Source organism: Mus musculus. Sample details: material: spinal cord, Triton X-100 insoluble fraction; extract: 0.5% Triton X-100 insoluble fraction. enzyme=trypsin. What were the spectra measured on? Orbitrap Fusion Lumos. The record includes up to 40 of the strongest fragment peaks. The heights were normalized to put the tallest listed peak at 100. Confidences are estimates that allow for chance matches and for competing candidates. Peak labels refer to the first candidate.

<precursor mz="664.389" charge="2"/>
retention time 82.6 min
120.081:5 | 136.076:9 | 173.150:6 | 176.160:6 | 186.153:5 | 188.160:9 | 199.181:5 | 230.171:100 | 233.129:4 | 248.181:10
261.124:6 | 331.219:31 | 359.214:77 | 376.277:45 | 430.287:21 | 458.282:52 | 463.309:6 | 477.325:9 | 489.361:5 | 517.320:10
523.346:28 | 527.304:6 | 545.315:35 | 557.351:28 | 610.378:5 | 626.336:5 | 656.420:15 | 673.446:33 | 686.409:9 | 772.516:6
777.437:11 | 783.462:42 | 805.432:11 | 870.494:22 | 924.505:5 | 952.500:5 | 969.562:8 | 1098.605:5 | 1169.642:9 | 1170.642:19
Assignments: 376.277 y1+, 523.346 y2+, 686.409 y3+, 783.462 y4+, 870.494 y5+, 969.562 y6+, 359.214 b1+, 458.282 b2+, 545.315 b3+, 805.432 b5+, 952.500 b6+, 527.304 b3-H2O+, 331.219 a1+, 430.287 a2+, 517.320 a3+, 777.437 a5+, 924.505 a6+, 233.129 internal PY-CO, 261.124 internal PY, 120.081 imm(F), 136.076 imm(Y), 230.171 intact tag
Proposed peptide: [TMT6plex]-EVSPYFK[TMT6plex] (secure, 99%)
Modifications: a TMT 6/10/11-plex tag on the N-terminus and a TMT 6/10/11-plex tag on K7
Molecular formula: C58[13C]8H100N10[15N]2O16
Intensity explained: 75%
Protein: Alpha-1-syntrophin (Snta1, Q61234)
Location: 165-171
Species: Mus musculus
Measured neutral mass: 1326.763 Da
Residues the ladder does not order: none